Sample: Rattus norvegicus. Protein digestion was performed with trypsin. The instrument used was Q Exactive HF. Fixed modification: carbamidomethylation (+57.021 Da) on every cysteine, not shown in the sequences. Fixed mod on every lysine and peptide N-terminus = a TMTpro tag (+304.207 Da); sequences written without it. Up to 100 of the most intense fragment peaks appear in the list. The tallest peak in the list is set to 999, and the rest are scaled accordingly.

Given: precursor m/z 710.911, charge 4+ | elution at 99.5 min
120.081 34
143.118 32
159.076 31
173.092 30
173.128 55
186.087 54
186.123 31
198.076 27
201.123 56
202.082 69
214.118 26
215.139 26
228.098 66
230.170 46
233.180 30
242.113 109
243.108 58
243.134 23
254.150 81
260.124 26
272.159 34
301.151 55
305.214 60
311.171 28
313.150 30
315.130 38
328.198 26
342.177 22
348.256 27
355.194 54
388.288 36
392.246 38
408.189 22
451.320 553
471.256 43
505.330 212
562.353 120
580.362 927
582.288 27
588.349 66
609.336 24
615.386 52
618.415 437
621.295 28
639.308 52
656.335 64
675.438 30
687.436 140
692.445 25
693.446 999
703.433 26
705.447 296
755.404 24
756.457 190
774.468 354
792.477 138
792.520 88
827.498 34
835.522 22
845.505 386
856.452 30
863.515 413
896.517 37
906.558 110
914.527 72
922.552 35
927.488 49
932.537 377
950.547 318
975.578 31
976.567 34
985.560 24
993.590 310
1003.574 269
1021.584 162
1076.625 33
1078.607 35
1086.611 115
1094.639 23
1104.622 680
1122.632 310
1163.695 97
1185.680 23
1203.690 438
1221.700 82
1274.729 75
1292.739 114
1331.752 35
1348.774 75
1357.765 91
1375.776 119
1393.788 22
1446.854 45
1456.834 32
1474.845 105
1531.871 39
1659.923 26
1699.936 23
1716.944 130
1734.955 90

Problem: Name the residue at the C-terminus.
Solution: The residue is lysine (K).

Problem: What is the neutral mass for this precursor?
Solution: In daltons, 2839.615, from (m/z − 1.00728) × 4.

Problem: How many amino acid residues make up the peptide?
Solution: Its length is 23 residues.

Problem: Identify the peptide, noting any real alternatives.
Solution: SLLSSASATVATVGQGISNVIEK
Probability: 99%

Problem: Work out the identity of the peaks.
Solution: 693.45 is y3, 580.36 is y2, 1104.62 is b9-H2O, 451.32 is y1, 1203.69 is b10-H2O, 618.42 is b3, 863.52 is b6, 845.51 is b6-H2O, 932.54 is b7-H2O, 774.47 is b5-H2O, 950.55 is b7, 1122.63 is b9, 993.59 is y6, 705.45 is b4, 1003.57 is b8-H2O, 505.33 is b2, 1021.58 is b8, 687.44 is b4-H2O, 792.48 is b5, 1716.94 is b16-H2O, 562.35 is y2-H2O, 1375.78 is b12-H2O, 1292.74 is b11, 906.56 is y5, 242.11 is SAT-H2O internal, 1474.85 is b13-H2O, 1163.70 is y8, 1734.96 is b16, 792.52 is y4, 1221.70 is b10, 254.15 is ATV-H2O internal, 1274.73 is b11-H2O, 1348.77 is y10, 202.08 is SN internal, 305.21 is whole tag, 243.11 is GQG internal, 201.12 is LS internal, 301.15 is SNV internal, 173.13 is LS-CO internal, 186.09 is GQ internal, 1531.87 is b14-H2O, 392.25 is b1, 922.55 is a7, 1331.75 is y10-NH3, 272.16 is ATV internal, 976.57 is y6-NH3, 159.08 is SA internal, 186.12 is NV-CO internal, 975.58 is y6-H2O, 173.09 is AT internal, 675.44 is y3-H2O, 214.12 is NV internal, 215.14 is IE-CO internal, 1659.92 is b15-H2O, 260.12 is SAT internal, 243.13 is IE internal, 1094.64 is a9, 1393.79 is b12, 342.18 is VGQG internal, 835.52 is a6

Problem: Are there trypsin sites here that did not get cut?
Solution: Missed sites: 0.

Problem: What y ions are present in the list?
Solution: y1, y2, y3, y4, y5, y6, y8 and y10.